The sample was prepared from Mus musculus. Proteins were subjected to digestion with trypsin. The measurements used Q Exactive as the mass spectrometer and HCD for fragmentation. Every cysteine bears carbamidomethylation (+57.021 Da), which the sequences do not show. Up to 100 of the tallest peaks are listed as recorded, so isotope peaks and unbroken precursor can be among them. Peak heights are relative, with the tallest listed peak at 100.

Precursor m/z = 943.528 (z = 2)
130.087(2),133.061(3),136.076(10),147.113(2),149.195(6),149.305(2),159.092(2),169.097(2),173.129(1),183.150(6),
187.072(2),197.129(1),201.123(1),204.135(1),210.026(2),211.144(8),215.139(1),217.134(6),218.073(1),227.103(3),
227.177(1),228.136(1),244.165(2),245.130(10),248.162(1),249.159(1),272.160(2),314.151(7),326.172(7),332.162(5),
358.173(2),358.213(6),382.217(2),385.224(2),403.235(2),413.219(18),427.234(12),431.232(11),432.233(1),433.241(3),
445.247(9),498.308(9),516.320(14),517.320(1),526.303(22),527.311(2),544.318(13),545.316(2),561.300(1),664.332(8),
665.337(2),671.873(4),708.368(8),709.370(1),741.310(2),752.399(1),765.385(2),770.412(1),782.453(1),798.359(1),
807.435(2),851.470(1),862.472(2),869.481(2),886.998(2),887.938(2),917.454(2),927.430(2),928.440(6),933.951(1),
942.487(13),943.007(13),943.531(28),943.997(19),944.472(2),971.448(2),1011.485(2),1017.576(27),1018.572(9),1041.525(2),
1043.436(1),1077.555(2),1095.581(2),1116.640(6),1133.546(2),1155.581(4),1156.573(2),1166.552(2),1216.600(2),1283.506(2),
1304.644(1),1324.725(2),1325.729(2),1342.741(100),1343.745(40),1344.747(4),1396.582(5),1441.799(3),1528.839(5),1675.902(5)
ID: IPFSVPEVPLVFQGQTK (confidence 0.99)
Chemical formula: C90H140N20O24
Share of listed intensity explained: 68%
Bonds covered: 12 of 16
Protein's organism: Mus musculus
Precursor neutral mass: 1885.041 Da
Order not fixed by the main ion series: I1-P2, P6-E7, P9-L10, G14-Q15
Ions assigned: 130.087 y1-NH3 | 147.113 y1 | 183.150 a2 | 197.129 int VP | 211.144 b2 | 217.134 int PF-CO | 227.103 int PE | 245.130 int PF | 248.162 y2 | 314.151 int PFS-H2O | 326.172 int VPE | 332.162 int PFS | 358.213 b3 | 427.234 b4-H2O | 431.232 int PFSV | 432.233 int PFSV 13C | 433.241 y4 | 445.247 b4 | 516.320 a5 | 517.320 a5 13C | 526.303 b5-H2O | 527.311 b5-H2O 13C | 544.318 b5 | 561.300 y5 | 671.873 y12(2+) | 708.368 y6 | 709.370 y6 13C | 752.399 b7-H2O | 770.412 b7 | 807.435 y7 | 851.470 b8-H2O | 869.481 b8 | 943.531 p(2+) | 1017.576 y9 | 1018.572 y9 13C | 1116.640 y10 | 1324.725 y12-H2O | 1325.729 y12-H2O 13C | 1342.741 y12 | 1343.745 y12 13C | 1344.747 y12 13C2 | 1441.799 y13 | 1528.839 y14 | 1675.902 y15